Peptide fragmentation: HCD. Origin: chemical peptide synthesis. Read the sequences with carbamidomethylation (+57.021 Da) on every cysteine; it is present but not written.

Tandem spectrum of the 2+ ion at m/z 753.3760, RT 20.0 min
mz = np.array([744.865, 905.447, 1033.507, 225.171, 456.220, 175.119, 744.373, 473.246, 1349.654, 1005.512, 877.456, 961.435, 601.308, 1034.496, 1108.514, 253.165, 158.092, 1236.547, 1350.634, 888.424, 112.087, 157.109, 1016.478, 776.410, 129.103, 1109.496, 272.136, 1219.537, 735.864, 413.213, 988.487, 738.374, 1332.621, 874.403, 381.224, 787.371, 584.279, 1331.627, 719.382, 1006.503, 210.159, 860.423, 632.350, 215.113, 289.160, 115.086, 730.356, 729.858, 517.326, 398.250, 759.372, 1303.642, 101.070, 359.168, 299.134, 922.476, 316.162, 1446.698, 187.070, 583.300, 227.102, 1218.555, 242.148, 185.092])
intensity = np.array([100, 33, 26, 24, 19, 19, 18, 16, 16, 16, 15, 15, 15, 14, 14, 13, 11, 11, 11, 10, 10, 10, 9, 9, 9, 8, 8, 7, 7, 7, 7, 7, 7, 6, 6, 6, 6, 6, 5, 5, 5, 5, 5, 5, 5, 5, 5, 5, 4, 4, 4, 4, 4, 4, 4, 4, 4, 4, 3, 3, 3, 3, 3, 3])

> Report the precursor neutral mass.
1504.737 Da = 2 × (m/z − 1.00728).

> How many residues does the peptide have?
14 amino acid residues.

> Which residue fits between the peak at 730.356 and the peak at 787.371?
The gap is 57.015, which matches glycine (G), residue mass 57.021.

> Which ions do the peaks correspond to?
- 175.119: y1 +R
- 289.160: y3 +GG
- 473.246: y5 +PS
- 601.308: y6 +Q
- 730.356: y7 +E
- 787.371: y8 +G
- 874.403: y9 +S
- 961.435: y10 +S
- 1108.514: y11 +F
- 1236.547: y12 +Q
- 1349.654: y13 +L
- 398.250: b3 +RLQ
- 632.350: b5 +FS
- 719.382: b6 +S
- 776.410: b7 +G
- 905.447: b8 +E
- 1033.507: b9 +Q
- 1331.627: b13
- 157.109: y1-18
- 158.092: y1-17
- 215.113: y2-17
- 272.136: y3-17
- 359.168: y4-17
- 456.220: y5-17
- 583.300: y6-18
- 584.279: y6-17
- 1218.555: y12-18
- 1219.537: y12-17
- 1332.621: y13-17
- 253.165: b2-17
- 381.224: b3-17
- 759.372: b7-17
- 888.424: b8-17
- 1016.478: b9-17
- 877.456: a8
- 1005.512: a9
- 1303.642: a13
- 744.373: precursor-18^2
- 744.865: precursor-17^2
- 185.092: PS internal
- 187.070: GE internal
- 242.148: LQ internal
- 299.134: PSGG internal
- 101.070: imm. Q
- 112.087: imm. R-17

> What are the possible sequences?
RLQFSSGEQPSGGR
Confidence: firm, 99%

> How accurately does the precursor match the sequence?
Since the calculated m/z is 753.3764, the error works out to -0.5 ppm.

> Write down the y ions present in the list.
y1, y3, y5, y6, y7, y8, y9, y10, y11, y12 and y13.

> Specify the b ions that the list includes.
b3, b5, b6, b7, b8, b9 and b13.